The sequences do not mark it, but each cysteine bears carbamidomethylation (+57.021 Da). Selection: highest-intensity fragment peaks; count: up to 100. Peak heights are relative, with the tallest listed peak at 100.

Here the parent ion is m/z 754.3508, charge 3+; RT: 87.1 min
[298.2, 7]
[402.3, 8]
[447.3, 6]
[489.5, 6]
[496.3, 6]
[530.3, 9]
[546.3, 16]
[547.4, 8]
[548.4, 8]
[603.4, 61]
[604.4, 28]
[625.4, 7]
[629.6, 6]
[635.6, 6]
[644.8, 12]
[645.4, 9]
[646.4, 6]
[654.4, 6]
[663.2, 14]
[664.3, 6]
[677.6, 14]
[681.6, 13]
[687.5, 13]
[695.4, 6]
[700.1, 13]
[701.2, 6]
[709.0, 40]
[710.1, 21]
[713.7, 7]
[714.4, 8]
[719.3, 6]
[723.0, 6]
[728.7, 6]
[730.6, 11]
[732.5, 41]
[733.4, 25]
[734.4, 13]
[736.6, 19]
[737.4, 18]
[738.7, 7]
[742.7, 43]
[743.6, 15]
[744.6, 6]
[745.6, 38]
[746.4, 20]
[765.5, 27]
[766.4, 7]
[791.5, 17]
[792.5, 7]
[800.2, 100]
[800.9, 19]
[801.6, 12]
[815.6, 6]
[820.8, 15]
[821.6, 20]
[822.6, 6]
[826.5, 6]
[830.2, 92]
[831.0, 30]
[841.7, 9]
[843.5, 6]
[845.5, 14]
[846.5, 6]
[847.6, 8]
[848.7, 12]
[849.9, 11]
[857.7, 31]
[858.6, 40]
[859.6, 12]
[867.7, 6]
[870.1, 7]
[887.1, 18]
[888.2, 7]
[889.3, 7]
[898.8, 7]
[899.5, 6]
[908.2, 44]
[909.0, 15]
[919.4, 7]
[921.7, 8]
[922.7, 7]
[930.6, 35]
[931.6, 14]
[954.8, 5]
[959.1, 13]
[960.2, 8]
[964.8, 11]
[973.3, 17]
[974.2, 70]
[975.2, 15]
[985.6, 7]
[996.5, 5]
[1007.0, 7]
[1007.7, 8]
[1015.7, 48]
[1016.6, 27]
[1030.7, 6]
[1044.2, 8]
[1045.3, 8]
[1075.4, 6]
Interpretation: DSIMTDPGREGQELEGGSGIGR
Reliability: confident
Close rivals: none close
Modified residues: none; Molecular formula: C90H149N29O37S; Monoisotopic mass: 2260.0390 Da; Share of listed intensity explained: 49%; Bonds covered: 13 of 21; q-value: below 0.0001; Organism: Magallana gigas; Measured neutral mass: 2260.031 Da; Order taken from the database: D1-M4, P7-G8, R9-E13
Matched peaks: 402.3 [y4], 546.3 [y6], 603.4 [y7], 732.5 [y8], 845.5 [y9], 723.0 [y14²⁺], 800.2 [y16²⁺], 857.7 [y17²⁺], 908.2 [y18²⁺], 447.3 [b4], 663.2 [b6], 709.0 [b13²⁺], 765.5 [b14²⁺], 830.2 [b15²⁺], 858.6 [b16²⁺], 887.1 [b17²⁺], 930.6 [b18²⁺], 959.1 [b19²⁺], 1015.7 [b20²⁺], 1044.2 [b21²⁺], 298.2 [b3-H2O], 530.3 [b5-H2O], 700.1 [b13-H2O²⁺], 644.8 [y13²⁺ or b12²⁺], 973.3 [b9 or y19²⁺], 604.4 [y7 13C], 664.3 [b6 13C], 733.4 [y8 13C], 846.5 [y9 13C]

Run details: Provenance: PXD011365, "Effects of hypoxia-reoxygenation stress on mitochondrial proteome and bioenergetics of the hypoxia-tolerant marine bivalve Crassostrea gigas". Sample source (organism): Magallana gigas. Experimental condition: material: gill mitochondria; extract: phosphoprotein-enriched mitochondrial proteins. For digestion, trypsin was used. Fragmentation technique: CID. Fragment m/z values are accurate only to about 0.5.